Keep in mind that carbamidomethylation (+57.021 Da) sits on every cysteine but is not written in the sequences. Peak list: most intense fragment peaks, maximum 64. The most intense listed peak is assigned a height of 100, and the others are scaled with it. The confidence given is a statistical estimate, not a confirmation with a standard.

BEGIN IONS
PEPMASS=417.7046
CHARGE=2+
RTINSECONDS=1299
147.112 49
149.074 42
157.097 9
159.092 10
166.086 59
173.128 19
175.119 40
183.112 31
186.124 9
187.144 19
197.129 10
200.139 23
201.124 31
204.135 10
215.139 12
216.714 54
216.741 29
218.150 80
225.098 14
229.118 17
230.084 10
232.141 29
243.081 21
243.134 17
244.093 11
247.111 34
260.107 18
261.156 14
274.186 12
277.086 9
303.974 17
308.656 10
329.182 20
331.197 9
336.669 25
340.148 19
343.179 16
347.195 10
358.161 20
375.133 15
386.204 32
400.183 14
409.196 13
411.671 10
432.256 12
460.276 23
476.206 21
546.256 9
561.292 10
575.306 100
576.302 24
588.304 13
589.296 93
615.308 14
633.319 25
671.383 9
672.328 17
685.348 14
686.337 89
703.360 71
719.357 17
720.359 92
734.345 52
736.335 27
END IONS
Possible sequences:
  MQDLEAK 99%
Intensity explained: 37%
Order not fixed by the main ion series: none
Peaks accounted for: 147.11 y1, 200.14 y2-H2O, 201.12 y2-NH3, 218.15 y2, 243.08 b2-NH3, 260.11 b2, 329.18 y3-H2O, 340.15 internal-DLE-H2O, 343.18 y6-H2O++, 347.20 y3, 358.16 internal-DLE, 375.13 b3, 409.20 parent-NH3++, 460.28 y4, 575.31 y5, 685.35 y6-H2O, 686.34 y6-NH3, 703.36 y6

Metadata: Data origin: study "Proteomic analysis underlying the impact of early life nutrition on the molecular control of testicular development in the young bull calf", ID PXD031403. Sample origin: Bos taurus. Recorded for this sample: material: testes parenchyma. The enzyme used for digestion was trypsin. Mass spectrometer Q Exactive, fragmentation HCD.